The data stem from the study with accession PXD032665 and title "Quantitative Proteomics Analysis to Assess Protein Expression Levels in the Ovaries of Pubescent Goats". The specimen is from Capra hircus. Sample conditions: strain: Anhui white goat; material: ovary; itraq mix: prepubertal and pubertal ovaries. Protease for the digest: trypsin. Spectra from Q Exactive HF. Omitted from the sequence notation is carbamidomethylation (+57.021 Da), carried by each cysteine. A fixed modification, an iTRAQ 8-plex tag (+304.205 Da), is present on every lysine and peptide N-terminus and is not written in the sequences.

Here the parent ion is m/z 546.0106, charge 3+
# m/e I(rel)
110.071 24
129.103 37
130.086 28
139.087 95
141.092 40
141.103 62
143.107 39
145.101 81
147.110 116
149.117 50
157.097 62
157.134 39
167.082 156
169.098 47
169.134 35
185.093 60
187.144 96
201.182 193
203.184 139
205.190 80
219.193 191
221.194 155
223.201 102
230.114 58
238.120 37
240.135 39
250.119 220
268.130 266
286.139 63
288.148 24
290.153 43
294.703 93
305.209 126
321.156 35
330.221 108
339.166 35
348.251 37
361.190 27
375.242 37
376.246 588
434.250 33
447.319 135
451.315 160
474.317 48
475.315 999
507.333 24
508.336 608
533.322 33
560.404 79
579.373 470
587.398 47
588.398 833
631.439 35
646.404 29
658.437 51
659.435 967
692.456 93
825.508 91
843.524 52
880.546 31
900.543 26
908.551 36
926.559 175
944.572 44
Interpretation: AVIAPSTLAGK
Certainty: very high, 99%
Mods: only the fixed ones
Mass error: -4.9 ppm
Cleavages seen: 9 of 10
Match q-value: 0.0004
Measured neutral mass: 1635.010 Da
Order not fixed by the main ion series: P5-S6
Fragment annotation:
* 141.103 = int(AP-CO)
* 157.097 = int(PS-CO)
* 167.082 = int(PS-H2O)
* 169.098 = int(AP)
* 185.093 = int(PS)
* 268.130 = int(PST-H2O)
* 286.139 = int(PST)
* 305.209 = whole tag
* 348.251 = a1
* 376.246 = b1
* 447.319 = a2
* 451.315 = y1
* 475.315 = b2
* 508.336 = y2
* 560.404 = a3
* 579.373 = y3
* 588.398 = b3
* 631.439 = a4
* 659.435 = b4
* 692.456 = y4
* 825.508 = b6-H2O
* 843.524 = b6
* 926.559 = b7-H2O
* 944.572 = b7